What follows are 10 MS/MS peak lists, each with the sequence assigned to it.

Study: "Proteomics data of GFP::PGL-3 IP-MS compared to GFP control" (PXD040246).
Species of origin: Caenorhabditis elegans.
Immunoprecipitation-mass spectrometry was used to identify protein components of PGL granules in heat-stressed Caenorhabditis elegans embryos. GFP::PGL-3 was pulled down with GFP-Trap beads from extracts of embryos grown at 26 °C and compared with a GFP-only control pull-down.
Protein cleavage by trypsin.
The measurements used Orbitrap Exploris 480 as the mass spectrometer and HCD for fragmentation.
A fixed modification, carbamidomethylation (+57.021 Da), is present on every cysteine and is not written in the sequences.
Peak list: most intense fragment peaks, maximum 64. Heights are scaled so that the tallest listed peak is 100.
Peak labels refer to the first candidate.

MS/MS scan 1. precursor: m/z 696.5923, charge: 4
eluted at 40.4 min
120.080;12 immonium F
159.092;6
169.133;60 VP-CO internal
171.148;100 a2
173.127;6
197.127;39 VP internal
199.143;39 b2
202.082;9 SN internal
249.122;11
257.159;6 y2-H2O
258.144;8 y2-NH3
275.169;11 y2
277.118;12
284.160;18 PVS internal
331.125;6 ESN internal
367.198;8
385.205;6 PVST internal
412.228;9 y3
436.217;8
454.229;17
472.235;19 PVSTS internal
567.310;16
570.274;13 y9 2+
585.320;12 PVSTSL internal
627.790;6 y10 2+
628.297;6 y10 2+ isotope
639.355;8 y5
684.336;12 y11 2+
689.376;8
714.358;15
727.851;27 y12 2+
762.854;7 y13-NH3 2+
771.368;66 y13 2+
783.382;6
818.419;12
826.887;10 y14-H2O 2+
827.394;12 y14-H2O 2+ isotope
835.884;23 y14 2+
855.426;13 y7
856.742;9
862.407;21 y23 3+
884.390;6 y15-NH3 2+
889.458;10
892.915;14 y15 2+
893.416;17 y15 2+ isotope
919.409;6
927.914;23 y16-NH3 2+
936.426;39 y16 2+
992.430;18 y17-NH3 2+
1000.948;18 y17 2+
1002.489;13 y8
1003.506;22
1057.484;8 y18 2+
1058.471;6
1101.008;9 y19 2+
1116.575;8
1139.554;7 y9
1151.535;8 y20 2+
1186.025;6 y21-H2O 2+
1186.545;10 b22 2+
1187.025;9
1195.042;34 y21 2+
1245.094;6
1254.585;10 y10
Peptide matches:
- VVPVSTSLESNESSIDHFSENLHQK (prob. 99%)
Mass error: -0.3 ppm

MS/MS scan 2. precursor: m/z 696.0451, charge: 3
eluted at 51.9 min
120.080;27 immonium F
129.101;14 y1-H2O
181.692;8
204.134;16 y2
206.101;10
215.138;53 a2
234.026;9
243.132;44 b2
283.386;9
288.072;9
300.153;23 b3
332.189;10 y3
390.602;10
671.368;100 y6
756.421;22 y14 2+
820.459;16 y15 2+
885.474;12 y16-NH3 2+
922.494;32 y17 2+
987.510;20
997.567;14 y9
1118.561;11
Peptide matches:
- LEGFQSLADKLNVPLEQGK (prob. 90%)
Mass error: +1.4 ppm

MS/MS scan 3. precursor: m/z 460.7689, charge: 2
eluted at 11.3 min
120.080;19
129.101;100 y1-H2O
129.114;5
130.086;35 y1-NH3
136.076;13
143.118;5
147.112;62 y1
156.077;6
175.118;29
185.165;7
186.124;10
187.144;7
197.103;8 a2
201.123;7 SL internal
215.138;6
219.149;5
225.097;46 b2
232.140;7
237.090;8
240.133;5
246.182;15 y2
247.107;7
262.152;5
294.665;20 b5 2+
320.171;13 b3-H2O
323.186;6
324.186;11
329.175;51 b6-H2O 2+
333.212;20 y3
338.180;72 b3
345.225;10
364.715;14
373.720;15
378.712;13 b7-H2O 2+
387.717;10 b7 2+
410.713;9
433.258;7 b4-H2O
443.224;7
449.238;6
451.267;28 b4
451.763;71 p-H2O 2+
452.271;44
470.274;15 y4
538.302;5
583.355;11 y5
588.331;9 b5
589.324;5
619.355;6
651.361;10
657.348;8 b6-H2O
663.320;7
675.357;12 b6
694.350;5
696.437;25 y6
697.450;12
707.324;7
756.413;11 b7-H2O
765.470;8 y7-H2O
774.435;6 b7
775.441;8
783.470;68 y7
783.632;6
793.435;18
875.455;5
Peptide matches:
- HSLLHSVK (prob. 99%)
Mass error: -0.8 ppm

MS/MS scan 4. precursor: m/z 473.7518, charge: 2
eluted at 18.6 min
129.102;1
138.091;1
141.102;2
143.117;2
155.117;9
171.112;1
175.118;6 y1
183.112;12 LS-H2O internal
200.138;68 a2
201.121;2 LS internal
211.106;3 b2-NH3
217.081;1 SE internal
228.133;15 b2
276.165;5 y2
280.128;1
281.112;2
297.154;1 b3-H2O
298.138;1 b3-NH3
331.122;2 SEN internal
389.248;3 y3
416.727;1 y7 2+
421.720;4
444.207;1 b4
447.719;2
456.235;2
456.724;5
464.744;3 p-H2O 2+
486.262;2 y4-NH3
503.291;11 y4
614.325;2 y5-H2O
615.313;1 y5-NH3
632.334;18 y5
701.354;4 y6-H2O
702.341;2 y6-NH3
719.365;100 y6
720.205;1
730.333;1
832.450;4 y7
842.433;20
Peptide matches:
- NLSENITR (prob. 99%)
Mass error: +1.1 ppm

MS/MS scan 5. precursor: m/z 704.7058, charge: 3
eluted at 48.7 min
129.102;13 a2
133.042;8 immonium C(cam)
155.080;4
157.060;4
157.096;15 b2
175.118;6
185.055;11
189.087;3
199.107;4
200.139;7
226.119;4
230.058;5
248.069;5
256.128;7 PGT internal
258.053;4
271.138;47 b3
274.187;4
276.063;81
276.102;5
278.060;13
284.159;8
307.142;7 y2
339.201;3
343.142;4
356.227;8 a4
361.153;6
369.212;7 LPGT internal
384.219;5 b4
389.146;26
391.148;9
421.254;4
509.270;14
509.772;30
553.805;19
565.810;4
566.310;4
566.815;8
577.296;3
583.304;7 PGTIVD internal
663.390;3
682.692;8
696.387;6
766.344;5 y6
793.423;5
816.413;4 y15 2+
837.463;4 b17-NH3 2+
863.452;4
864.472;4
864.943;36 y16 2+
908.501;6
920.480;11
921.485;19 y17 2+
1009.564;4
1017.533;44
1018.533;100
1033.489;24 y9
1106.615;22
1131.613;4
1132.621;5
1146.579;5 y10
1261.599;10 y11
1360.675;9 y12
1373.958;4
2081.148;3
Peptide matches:
- GVNLPGTIVDLPAVSEKDCK (prob. 99%)
Mass error: +1.1 ppm

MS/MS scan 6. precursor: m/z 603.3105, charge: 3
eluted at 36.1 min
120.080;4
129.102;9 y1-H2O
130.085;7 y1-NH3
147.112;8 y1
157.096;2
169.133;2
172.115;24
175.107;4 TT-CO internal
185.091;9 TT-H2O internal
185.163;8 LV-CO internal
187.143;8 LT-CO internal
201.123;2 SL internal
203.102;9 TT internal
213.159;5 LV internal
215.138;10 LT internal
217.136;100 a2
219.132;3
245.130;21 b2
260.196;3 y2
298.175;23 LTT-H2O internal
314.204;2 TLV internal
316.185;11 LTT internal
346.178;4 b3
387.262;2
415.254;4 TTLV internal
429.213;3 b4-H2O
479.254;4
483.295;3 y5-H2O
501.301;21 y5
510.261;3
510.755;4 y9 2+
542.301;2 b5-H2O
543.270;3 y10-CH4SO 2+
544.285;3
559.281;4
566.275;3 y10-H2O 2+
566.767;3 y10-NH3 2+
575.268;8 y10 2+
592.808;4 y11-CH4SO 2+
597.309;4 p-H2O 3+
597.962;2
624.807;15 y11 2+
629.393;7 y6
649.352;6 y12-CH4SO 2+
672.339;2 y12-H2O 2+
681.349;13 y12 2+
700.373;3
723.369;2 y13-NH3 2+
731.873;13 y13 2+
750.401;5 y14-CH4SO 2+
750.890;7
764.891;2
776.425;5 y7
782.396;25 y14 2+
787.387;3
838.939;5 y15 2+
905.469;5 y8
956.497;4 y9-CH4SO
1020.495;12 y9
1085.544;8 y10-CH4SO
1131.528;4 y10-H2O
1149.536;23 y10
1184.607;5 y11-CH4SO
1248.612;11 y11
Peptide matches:
- MLTTLVEDEM(ox)KPGSLK (prob. 99%)
Mass error: -0.6 ppm

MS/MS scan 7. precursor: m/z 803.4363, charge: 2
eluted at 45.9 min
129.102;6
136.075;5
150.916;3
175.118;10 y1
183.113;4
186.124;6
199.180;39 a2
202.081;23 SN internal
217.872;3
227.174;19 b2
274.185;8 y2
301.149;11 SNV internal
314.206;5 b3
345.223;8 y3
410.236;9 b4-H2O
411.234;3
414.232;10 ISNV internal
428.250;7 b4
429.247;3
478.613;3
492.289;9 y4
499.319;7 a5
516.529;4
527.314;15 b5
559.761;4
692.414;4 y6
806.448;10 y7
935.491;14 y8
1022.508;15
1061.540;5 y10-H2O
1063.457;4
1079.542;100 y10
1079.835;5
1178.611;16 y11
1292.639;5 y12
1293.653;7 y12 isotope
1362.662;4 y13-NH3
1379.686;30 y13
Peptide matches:
- LISNVGSENSLFAVR (prob. 99%)
Mass error: +3.6 ppm

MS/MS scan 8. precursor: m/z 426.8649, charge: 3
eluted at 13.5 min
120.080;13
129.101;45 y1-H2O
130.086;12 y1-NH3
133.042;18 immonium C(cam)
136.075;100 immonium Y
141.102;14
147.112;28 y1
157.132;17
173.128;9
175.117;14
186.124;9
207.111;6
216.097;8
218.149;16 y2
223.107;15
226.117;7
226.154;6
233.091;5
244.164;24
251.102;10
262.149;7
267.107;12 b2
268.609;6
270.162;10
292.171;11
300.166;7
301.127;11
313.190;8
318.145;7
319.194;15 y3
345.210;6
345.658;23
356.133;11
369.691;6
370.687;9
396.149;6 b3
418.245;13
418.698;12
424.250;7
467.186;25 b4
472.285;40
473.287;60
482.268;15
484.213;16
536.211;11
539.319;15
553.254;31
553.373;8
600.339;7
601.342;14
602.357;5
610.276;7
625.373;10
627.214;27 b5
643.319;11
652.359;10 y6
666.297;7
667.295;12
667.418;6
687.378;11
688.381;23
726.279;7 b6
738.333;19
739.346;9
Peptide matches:
- HEEACVAYTAK (prob. 99%)
Mass error: +1.4 ppm

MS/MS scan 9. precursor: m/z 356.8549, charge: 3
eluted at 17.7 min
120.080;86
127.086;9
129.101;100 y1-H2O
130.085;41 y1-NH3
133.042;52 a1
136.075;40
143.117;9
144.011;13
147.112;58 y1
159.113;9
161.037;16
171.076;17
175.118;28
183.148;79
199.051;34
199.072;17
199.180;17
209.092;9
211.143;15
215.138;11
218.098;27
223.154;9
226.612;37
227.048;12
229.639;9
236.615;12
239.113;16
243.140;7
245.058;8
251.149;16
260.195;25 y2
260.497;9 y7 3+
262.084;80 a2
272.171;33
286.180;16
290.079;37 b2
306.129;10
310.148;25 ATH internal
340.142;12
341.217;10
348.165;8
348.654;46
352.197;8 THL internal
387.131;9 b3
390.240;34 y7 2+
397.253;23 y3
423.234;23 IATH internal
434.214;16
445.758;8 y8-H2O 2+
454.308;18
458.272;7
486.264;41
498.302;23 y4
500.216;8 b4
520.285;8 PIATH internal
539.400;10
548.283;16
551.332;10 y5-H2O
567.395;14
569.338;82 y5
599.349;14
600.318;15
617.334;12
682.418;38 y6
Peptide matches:
- CEPIATHLK (prob. 99%)
Mass error: -0.5 ppm

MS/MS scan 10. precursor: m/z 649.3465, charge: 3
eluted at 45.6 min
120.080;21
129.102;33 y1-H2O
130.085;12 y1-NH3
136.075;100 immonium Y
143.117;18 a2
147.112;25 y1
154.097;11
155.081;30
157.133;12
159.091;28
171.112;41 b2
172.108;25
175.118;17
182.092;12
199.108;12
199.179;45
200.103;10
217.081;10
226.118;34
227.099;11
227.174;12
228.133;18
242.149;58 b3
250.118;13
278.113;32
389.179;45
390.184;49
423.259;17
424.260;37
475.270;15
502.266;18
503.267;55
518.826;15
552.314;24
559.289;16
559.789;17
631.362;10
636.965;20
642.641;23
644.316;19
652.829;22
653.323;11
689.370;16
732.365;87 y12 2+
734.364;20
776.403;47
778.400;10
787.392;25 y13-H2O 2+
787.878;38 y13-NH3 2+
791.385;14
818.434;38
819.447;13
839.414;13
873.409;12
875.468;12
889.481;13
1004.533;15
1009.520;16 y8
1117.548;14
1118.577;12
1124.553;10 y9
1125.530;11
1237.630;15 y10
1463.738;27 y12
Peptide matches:
- VAALQPELDAEIEKYEK (prob. 90%)
Mass error: +6.8 ppm